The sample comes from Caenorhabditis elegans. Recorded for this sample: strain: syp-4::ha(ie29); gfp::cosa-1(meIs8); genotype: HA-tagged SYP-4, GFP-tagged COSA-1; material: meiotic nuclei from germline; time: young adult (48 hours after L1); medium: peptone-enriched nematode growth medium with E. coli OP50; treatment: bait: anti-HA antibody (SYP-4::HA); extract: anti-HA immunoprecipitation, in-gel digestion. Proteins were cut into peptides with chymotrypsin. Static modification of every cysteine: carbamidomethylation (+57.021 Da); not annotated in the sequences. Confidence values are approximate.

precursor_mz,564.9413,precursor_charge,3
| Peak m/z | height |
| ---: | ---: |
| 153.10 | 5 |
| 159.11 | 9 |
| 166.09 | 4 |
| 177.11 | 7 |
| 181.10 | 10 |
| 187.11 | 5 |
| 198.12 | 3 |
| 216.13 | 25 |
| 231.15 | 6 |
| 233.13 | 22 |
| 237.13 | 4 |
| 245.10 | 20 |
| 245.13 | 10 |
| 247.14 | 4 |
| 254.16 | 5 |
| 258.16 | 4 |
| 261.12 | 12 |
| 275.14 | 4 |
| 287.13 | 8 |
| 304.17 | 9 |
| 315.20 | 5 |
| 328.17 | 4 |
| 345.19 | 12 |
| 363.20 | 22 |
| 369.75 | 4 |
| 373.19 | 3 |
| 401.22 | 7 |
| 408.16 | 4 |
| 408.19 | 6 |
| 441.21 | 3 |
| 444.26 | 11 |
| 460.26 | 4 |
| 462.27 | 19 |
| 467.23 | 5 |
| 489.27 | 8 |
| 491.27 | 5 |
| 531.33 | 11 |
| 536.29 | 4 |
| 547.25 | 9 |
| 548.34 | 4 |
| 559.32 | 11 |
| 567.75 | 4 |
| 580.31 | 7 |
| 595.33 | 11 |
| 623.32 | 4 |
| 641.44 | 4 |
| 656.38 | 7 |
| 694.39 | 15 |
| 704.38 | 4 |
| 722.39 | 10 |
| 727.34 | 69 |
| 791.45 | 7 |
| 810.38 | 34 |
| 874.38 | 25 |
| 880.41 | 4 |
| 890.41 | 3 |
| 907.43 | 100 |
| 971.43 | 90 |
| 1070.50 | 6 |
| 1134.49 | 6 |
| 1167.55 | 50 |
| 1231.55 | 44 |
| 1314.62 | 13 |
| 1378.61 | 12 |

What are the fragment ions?
y3	467.23
y5	727.34
y6	874.38
y7	971.43
y8	1134.49
y8^2	567.75
y9	1231.55
y10	1378.61
b2	187.11
b3	315.20
b4	462.27
b5	559.32
b6	722.39
y4-NH3	547.25
y6-CH4SO	810.38
y7-CH4SO	907.43
y8-CH4SO	1070.50
y9-CH4SO	1167.55
y10-CH4SO	1314.62
b4-H2O	444.26
b6-H2O	704.38
b7-H2O^2	401.22
a2	159.11
a5	531.33
a6	694.39
internal SKF-H2O	345.19
internal SKF	363.20
internal YPM[Oxidation]	408.16
internal FPY	408.19
internal SKFP	460.26
internal KFPY	536.29

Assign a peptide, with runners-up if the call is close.
1) VSKFPYPM[Oxidation]YPREY [confident]